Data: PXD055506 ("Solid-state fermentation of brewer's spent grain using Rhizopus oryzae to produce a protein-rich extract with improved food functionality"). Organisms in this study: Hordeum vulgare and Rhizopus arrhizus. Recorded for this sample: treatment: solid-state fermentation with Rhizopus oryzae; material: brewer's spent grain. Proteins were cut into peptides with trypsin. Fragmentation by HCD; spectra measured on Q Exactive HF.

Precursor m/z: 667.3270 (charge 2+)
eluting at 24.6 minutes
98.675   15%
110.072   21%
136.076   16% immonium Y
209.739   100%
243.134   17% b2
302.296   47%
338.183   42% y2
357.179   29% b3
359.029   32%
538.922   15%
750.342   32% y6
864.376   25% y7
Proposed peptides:
- LENINPEADYR	99%
PTMs: none
Formula: C57H88N16O21
Error: +6.3 ppm
Share of listed intensity explained: 41%
Cleavages seen: 5 of 10
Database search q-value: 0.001
Measured neutral mass: 1332.639 Da
Order taken from the database: L1-E2, P6-D9, Y10-R11